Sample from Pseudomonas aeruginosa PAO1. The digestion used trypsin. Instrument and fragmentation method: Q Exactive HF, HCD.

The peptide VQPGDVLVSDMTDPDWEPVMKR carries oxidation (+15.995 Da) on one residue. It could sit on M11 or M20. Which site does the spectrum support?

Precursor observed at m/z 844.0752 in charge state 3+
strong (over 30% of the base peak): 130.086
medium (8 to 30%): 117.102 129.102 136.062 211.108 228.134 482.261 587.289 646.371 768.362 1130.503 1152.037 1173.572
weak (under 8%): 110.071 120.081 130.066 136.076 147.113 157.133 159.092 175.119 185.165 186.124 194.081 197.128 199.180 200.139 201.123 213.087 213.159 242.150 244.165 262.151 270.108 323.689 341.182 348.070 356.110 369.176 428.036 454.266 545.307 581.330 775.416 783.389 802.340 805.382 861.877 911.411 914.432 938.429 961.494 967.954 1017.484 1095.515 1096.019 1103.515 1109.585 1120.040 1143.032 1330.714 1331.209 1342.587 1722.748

Putting the modification on M20 matches y9^2+ at 587.289, y5 at 646.371 and y9 at 1173.572; putting it on M11 does not. VQPGDVLVSDMTDPDWEPVM[Oxidation]KR, with M20 as the site.

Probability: 99%
Ions assigned: y1 175.119; y5 646.371; y5^2+ 323.689; y6 775.416; y7 961.494; y9 1173.572; y9^2+ 587.289; y14 1722.748; y14^2+ 861.877; y15^2+ 911.411; y16^2+ 967.954; y17^2+ 1017.484; y19^2+ 1103.515; y20^2+ 1152.037; y20^3+ 768.362; b2 228.134; y20-CH4SO^2+ 1120.040; y20-H2O^2+ 1143.032; b2-NH3 211.108; a2 200.139; internal-PGD 270.108; internal-PGDV 369.176; internal-PGDVL 482.261; internal-PGDVLV 581.330; immonium W 159.092